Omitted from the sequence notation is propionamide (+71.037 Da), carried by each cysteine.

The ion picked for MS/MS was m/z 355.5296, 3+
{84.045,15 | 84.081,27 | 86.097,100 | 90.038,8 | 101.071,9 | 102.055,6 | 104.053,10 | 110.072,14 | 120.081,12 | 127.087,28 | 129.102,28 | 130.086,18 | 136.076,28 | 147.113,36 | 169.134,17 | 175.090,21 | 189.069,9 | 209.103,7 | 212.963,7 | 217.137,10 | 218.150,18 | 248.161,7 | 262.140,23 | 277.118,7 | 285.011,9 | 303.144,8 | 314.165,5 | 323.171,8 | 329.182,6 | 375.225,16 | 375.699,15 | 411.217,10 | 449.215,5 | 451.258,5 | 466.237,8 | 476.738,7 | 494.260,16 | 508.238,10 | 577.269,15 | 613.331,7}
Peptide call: YREQLLDK
Confidence in the match: confident, 99%
Also possible: none found
Modified residues: none; Molecular formula: C47H77N13O15; Error: +0.7 ppm; Explained intensity: 55%; Protein: Charged multivesicular body protein 6 (CHMP6, A0AAA9TUU3); Observed mass: 1063.567 Da; Order not fixed by the main ion series: R2-E3
Ions assigned:
{84.045,15 = immonium E-H2O | 84.081,27 = immonium K-NH3 | 86.097,100 = immonium L/I | 90.038,8 = ? | 101.071,9 = immonium Q | 102.055,6 = immonium E | 104.053,10 = ? | 110.072,14 = ? | 120.081,12 = ? | 127.087,28 = ? | 129.102,28 = y(1)-H2O+ | 130.086,18 = y(1)-NH3+ | 136.076,28 = immonium Y | 147.113,36 = y(1)+ | 169.134,17 = ? | 175.090,21 = ? | 189.069,9 = ? | 209.103,7 = ? | 212.963,7 = ? | 217.137,10 = ? | 218.150,18 = ? | 248.161,7 = ? | 262.140,23 = y(2)+ | 277.118,7 = ? | 285.011,9 = ? | 303.144,8 = b(2)-NH3+ | 314.165,5 = ? | 323.171,8 = ? | 329.182,6 = ? | 375.225,16 = y(3)+ | 375.699,15 = ? | 411.217,10 = ? | 449.215,5 = b(3)+ | 451.258,5 = y(7)++ | 466.237,8 = ? | 476.738,7 = ? | 494.260,16 = ? | 508.238,10 = ? | 577.269,15 = b(4)+ | 613.331,7 = ?}

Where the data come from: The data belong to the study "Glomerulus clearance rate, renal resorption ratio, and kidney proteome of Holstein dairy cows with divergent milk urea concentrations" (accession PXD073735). The sample was taken from Bos taurus. Conditions of this sample: strain: German Holstein; material: kidney cortex and medulla; medium: total mixed ration, 15% crude protein. Peptides were generated by digestion with trypsin. These spectra were measured on Q Exactive HF.